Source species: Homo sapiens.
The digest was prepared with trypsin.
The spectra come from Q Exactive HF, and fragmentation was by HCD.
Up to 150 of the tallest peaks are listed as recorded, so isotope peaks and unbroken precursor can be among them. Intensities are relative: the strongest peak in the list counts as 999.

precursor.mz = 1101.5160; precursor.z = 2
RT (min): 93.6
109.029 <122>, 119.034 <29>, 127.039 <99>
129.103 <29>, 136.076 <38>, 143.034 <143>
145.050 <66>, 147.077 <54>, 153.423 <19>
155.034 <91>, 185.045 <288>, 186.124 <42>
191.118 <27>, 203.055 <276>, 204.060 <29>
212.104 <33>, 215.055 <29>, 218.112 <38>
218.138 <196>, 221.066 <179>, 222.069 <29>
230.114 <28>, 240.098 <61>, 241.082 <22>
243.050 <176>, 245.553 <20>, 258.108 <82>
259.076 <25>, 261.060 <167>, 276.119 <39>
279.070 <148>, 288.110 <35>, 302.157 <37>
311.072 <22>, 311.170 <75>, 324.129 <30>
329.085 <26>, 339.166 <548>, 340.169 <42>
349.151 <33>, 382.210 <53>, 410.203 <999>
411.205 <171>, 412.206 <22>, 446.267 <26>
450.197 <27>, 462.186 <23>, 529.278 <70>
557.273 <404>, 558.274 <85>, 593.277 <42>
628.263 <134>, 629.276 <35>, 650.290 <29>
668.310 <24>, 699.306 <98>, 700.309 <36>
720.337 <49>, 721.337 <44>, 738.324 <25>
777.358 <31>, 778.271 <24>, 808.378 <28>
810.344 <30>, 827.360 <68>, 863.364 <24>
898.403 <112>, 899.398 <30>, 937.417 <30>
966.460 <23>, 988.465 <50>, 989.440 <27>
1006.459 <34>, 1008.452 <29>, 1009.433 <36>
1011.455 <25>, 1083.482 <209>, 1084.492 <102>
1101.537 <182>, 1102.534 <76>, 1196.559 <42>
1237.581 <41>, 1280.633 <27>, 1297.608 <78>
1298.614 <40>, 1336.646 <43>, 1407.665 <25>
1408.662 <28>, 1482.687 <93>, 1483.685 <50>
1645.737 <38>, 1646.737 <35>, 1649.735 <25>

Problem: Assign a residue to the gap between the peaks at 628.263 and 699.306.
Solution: The residue mass of alanine (A) is 71.037, which matches the gap of 71.043.

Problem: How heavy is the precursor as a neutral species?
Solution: 2201.017 Da, calculated as (m/z − 1.00728) × 2.

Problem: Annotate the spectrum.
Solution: 147.077 y(1), 276.119 y(2), 628.263 y(5), 699.306 y(6), 827.360 y(7), 898.403 y(8), 1083.482 y(10), 1196.559 y(11), 1297.608 y(12), 1482.687 y(14), 1645.737 y(15), 240.098 b(2), 339.166 b(3), 410.203 b(4), 557.273 b(5), 720.337 b(6), 777.358 b(7), 1006.459 b(9), 258.108 y(2)-H2O, 810.344 y(7)-NH3, 1008.452 y(9)-H2O, 1009.433 y(9)-NH3, 1407.665 y(13)-H2O, 1408.662 y(13)-NH3, 988.465 b(9)-H2O, 989.440 b(9)-NH3, 212.104 a(2), 311.170 a(3), 382.210 a(4), 529.278 a(5), 230.114 internal QT, 349.151 internal YGQ, 450.197 internal YGQT, 136.076 Y immonium, 340.169 b(3) isotope, 411.205 b(4) isotope, 412.206 b(4) 2nd isotope, 558.274 b(5) isotope, 700.309 y(6) isotope, 721.337 b(6) isotope, 899.398 y(8) isotope, 1084.492 y(10) isotope, 1298.614 y(12) isotope, 1483.685 y(14) isotope, 1646.737 y(15) isotope

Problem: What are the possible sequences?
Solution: (-17.03)-QQVAFYGQTLGQAQAHSQEQ (99%)

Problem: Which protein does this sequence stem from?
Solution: Far upstream element-binding protein 3 (FUBP3, Q96I24), residues 553 to 572.